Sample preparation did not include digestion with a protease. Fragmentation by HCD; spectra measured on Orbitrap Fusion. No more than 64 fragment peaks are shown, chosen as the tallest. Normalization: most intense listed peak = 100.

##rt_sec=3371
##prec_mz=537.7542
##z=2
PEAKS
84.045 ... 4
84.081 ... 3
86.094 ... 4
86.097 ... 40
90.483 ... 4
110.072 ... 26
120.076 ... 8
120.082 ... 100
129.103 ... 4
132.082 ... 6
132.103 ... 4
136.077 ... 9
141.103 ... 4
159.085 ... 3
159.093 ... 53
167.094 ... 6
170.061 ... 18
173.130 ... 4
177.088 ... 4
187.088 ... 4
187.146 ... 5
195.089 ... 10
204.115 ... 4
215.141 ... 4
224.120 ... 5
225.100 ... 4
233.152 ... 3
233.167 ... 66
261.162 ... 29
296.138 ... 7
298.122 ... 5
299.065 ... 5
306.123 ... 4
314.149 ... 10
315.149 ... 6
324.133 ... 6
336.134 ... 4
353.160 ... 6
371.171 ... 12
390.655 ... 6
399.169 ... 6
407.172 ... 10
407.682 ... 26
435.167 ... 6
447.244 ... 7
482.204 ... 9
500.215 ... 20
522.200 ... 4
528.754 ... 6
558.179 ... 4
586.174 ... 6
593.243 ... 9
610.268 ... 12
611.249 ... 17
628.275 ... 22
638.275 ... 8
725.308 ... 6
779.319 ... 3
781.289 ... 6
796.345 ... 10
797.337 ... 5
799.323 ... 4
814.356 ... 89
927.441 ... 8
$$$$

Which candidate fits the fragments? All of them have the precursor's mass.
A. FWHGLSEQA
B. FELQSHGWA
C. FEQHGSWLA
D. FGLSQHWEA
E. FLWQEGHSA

E = FLWQEGHSA. Tally of matched b and y ions: 1 for A, 1 for B, 1 for C, 1 for D and 10 for E.

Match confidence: 0.99
Assignments: 84.045 -> E-H2O immonium | 86.097 -> L/I immonium | 110.072 -> H immonium | 120.082 -> F immonium | 159.093 -> W immonium | 167.094 -> int. GH-CO | 177.088 -> y(2) | 195.089 -> int. GH | 225.100 -> int. HS | 233.167 -> a(2) | 261.162 -> b(2) | 296.138 -> y(3)-H2O | 306.123 -> int. EGH-H2O | 314.149 -> y(3) | 315.149 -> int. WQ | 324.133 -> int. EGH | 353.160 -> y(4)-H2O | 371.171 -> y(4) | 399.169 -> y(7)-NH3²⁺ | 407.682 -> y(7)²⁺ | 447.244 -> b(3) | 482.204 -> y(5)-H2O | 500.215 -> y(5) | 528.754 -> parent-H2O²⁺ | 610.268 -> y(6)-H2O | 611.249 -> y(6)-NH3 | 628.275 -> y(6) | 796.345 -> y(7)-H2O | 797.337 -> y(7)-NH3 | 814.356 -> y(7) | 927.441 -> y(8)